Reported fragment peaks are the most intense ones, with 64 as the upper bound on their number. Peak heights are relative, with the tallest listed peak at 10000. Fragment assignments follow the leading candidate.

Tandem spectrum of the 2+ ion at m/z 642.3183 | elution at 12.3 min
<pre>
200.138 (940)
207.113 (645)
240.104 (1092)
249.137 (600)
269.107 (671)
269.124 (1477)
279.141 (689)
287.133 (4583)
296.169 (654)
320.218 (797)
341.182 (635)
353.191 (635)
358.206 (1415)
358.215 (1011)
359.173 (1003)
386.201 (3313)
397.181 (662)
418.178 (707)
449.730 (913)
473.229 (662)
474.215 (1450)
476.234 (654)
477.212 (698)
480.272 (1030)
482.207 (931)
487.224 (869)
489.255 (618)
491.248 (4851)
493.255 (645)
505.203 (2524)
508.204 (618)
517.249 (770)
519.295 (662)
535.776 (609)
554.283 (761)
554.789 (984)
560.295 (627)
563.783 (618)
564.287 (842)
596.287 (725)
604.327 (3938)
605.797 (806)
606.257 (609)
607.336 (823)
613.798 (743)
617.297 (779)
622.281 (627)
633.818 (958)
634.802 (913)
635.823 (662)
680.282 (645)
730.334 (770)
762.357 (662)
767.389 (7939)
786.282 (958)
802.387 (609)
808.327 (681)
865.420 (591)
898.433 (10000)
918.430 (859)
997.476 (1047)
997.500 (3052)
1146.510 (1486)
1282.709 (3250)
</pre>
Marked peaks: 491.248 y4; 604.327 y5 +I; 767.389 y6 +Y; 898.433 y7 +M; 997.500 y8 +V; 613.798 y10^2+ +TQ; 287.133 b3 +GTQ; 386.201 b4 +V; 517.249 b5 +M; 473.229 y4-H2O; 474.215 y4-NH3; 554.283 y9-H2O^2+; 269.124 b3-H2O; 358.206 a4; 359.173 internal-QVM; 554.789 y9-H2O^2+ M+1
Ranking:
1. GTQVMYISEQK: 99%
Formula: C55H90N14O19S | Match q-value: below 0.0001 | Source protein: LSM complex subunit LSM6 (LSM6, Q06406) | Residues: 75-85 | Organism: Saccharomyces cerevisiae | Stretches of unproven order: T2-Q3, S8-K11

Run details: Sample species: Saccharomyces cerevisiae. The sample: strain: BY4741; material: isolated vacuoles; genotype: vps35 deletion; time: stationary phase. The digesting enzyme was trypsin. Spectrometer: timsTOF Pro.